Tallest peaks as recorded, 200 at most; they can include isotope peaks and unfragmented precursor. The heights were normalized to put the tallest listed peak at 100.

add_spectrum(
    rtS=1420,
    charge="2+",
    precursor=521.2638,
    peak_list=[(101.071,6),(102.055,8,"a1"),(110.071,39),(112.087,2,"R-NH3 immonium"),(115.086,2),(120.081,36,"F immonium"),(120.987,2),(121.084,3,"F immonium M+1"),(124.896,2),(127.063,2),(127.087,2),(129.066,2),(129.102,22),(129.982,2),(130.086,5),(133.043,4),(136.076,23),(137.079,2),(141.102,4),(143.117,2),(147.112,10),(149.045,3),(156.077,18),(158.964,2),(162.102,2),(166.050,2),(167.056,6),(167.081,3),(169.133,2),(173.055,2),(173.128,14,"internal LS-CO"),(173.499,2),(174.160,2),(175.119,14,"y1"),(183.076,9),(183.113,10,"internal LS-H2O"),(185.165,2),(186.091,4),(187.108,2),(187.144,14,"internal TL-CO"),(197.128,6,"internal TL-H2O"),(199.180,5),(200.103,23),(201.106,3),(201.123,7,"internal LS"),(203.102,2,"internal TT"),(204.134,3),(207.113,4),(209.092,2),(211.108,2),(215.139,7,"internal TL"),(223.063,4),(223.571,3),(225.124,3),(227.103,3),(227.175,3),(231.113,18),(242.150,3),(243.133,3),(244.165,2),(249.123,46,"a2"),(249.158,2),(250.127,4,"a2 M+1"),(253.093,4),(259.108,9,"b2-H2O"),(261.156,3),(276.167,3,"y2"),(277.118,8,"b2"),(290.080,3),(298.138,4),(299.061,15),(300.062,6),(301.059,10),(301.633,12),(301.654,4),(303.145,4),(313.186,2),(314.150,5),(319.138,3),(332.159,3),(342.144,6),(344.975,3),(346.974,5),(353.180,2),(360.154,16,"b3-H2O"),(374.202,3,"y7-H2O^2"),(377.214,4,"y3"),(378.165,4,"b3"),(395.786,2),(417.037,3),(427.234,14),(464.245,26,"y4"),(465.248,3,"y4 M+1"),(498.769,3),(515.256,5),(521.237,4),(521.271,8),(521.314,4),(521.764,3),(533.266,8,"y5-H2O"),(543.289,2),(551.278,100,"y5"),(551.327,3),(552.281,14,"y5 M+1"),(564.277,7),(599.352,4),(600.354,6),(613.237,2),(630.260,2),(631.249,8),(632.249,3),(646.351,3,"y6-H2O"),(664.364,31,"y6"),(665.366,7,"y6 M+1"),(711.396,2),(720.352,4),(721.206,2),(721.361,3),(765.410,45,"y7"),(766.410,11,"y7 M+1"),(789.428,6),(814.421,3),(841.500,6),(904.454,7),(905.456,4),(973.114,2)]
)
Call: EFTLSSTTR
Probability correct: 99%
Other contenders: nothing close
Calculated monoisotopic mass: 1040.5138 Da
Matched intensity: 49%
Bonds covered: 7 of 8
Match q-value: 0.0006
Taxon: Xenopus laevis

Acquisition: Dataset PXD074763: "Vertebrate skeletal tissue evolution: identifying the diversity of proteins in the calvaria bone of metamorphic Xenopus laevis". The sample originates from Xenopus laevis. Experimental condition: material: calvaria bone (frontoparietal); time: stage NF60 (metamorphic tadpole). Cleaved with trypsin. Acquisition: HCD on Q Exactive HF-X.